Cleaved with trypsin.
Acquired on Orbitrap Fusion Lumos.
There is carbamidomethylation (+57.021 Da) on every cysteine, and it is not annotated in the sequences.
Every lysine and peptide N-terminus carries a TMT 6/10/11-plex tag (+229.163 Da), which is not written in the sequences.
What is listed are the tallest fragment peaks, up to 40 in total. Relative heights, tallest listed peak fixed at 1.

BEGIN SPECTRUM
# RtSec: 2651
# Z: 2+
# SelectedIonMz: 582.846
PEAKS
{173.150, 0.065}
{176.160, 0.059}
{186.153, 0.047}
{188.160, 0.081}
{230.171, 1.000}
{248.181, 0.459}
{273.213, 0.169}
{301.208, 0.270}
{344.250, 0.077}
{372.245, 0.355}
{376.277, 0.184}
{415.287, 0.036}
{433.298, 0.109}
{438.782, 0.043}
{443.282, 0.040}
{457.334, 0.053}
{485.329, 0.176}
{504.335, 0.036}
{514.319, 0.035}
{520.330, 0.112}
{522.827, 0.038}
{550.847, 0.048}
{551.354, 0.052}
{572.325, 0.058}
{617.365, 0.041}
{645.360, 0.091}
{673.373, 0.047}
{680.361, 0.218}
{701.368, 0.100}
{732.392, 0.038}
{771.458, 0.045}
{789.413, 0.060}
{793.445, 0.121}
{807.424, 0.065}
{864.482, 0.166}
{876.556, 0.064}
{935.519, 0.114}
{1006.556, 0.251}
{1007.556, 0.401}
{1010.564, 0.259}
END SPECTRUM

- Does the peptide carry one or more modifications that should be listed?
  No, there is none to report.

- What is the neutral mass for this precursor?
  1163.677 Da, where the mass equals 2 times (m/z − 1.00728).

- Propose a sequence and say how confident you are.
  {"AAICSGK": "99%"}

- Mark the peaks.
  m/z 230.17: tag ion
m/z 273.21: a(1)+
m/z 301.21: b(1)+
m/z 344.25: a(2)+
m/z 372.25: b(2)+
m/z 376.28: y(1)+
m/z 415.29: y(2)-H2O+
m/z 433.30: y(2)+
m/z 457.33: a(3)+
m/z 485.33: b(3)+
m/z 520.33: y(3)+
m/z 617.37: a(4)+
m/z 645.36: b(4)+
m/z 680.36: y(4)+
m/z 732.39: b(5)+
m/z 789.41: b(6)+
m/z 793.45: y(5)+
m/z 864.48: y(6)+

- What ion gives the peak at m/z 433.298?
  Assignment for m/z 433.298: y(2)+, i.e. the last 2 residues (GK), charge 1+.